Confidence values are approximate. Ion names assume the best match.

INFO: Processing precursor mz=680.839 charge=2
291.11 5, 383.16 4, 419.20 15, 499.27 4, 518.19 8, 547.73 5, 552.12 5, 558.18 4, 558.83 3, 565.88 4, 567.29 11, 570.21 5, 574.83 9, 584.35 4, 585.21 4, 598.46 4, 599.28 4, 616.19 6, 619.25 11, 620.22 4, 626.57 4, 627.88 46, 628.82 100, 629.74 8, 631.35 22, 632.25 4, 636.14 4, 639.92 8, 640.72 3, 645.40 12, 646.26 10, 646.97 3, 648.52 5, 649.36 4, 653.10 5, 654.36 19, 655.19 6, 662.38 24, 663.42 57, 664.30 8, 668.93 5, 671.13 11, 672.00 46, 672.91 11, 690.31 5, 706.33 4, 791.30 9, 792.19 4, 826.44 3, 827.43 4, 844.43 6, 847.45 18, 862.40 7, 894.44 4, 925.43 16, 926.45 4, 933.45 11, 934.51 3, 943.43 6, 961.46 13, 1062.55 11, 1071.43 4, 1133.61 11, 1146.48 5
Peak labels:
499.27 b5
570.21 b6
619.25 y6
620.22 y6 M+1
654.36 b7-NH3
655.19 b7-NH3 M+1
672.00 precursor-H2O 2+
690.31 y7
791.30 y8
792.19 y8 M+1
844.43 y9-H2O
862.40 y9
933.45 y10
934.51 y10 M+1
943.43 a10
1146.48 y12
Possible identities:
1) TINVAATADNGGEK, probability 0.90
Chemical formula: C55H93N17O23
Theoretical neutral mass: 1359.6630 Da
Backbone bonds with an ion: 6 of 13
Precursor neutral mass: 1359.663 Da
Stretches of unproven order: T1-I2, N3-V4, D9-K14

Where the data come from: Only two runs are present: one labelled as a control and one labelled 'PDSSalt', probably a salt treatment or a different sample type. Protease: trypsin. Ions fragmented via CID. Low-resolution MS/MS; allow 0.5 m/z on fragment masses.